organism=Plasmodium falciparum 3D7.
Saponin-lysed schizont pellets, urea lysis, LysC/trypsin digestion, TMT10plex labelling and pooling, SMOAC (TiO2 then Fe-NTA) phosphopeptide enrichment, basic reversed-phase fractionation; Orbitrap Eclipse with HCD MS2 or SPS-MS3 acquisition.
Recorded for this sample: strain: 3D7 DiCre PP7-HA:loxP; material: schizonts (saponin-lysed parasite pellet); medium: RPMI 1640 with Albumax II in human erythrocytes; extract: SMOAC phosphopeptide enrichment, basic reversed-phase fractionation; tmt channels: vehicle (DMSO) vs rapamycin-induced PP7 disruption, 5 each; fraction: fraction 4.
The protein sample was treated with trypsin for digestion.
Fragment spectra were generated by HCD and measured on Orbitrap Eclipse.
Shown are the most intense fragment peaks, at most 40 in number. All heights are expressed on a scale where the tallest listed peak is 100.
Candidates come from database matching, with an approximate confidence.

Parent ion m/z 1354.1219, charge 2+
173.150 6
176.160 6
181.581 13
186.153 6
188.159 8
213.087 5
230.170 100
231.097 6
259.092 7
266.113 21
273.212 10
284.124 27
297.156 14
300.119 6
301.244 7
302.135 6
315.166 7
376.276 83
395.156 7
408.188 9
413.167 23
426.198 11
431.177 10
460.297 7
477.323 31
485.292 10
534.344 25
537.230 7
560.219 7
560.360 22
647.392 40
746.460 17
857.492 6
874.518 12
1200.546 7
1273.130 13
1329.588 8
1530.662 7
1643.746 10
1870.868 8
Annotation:
- 376.276: y1
- 477.323: y2
- 302.135: b3
- 431.177: b4
- 560.219: b5
- 460.297: y2-17
- 560.360: y3-64
- 284.124: b3-18
- 413.167: b4-18
- 297.156: internal VSQ-18
- 315.166: internal VSQ
- 230.170: whole tag
Hits:
#1 [+42.0106]-ASTEEVSQERSENSIQVS[+79.9663]M[+15.9949]TK[+229.1629] [low]
#2 [+42.0106]-ASTEEVSQERSENS[+79.9663]IQVSM[+15.9949]TK[+229.1629] [very low]
#3 [+42.0106]-ASTEEVSQERS[+79.9663]ENSIQVSM[+15.9949]TK[+229.1629] [very low]
#4 [+42.0106]-ASTEEVS[+79.9663]QERSENSIQVSM[+15.9949]TK[+229.1629] [very low]
Protein: Endonuclease ALBA3 (ALBA3, Q8IJX8) | Residues: 2-22 | Taxon: Plasmodium falciparum | Measured neutral mass: 2706.229 Da